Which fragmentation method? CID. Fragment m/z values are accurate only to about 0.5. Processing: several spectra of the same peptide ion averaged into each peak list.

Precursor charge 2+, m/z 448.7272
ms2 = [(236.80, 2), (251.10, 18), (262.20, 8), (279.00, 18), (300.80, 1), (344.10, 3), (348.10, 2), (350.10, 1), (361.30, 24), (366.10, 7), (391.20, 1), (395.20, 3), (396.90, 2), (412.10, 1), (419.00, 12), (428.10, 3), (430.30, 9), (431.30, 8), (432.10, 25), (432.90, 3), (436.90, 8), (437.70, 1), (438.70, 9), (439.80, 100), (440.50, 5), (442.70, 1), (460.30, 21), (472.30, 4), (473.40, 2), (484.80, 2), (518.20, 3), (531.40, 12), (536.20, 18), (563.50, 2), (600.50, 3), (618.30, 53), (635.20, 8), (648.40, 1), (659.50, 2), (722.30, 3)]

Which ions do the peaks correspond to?
262.20  y2 +SR
361.30  y3 +V
460.30  y4 +V
531.40  y5 +A
618.30  y6 +S
279.00  b2 +DY
366.10  b3 +S
436.90  b4 +A
536.20  b5 +V
635.20  b6 +V
722.30  b7 +S
344.10  y3-17
419.00  b4-18
518.20  b5-18
251.10  a2
439.80  p-18^2
437.70  b4 13C

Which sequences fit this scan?
DYSAVVSR - 0.99